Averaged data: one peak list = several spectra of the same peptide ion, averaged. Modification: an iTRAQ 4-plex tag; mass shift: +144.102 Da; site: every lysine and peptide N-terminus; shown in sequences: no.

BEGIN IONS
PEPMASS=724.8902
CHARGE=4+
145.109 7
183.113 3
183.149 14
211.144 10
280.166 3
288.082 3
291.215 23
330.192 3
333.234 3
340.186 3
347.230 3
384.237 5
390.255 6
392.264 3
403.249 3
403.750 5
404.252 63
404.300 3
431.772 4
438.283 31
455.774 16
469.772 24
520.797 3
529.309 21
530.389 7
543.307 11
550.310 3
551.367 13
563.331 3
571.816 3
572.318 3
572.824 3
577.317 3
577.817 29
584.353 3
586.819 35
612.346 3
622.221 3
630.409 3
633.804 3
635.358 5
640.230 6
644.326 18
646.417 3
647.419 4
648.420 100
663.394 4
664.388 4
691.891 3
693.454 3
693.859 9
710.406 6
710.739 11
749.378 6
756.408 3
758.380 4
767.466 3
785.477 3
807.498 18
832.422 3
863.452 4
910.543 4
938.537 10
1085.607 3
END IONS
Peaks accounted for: cleaved tag at 145.109, int(PI-CO) at 183.149, int(PI) at 211.144, y1 at 291.215, int(PIE) at 340.186, b3^2+ at 347.230, b4^2+ at 404.252, y2 at 438.283, b5^2+ at 469.772, b2 at 530.389, b6^2+ at 543.307, int(KYN) at 550.310, y3 at 551.367, b7-H2O^2+ at 577.817, b7^2+ at 586.819, y4-H2O at 630.409, y4 at 648.420, b9^2+ at 691.891, b3 at 693.454, y12-NH3^2+ at 749.378, b10^2+ at 756.408, y5 at 785.477, b4 at 807.498, a5 at 910.543, b5 at 938.537, b6 at 1085.607
Sequence: IKYNMFSPIEVNGDNTHPLFK - 99%
Mods: only the fixed ones
Chemical formula: C125[13C]9H206N31[15N]3O35S
Cleavages seen: 13 of 20

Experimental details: The sample was obtained from Plasmodium falciparum. Fragmentation was carried out by HCD.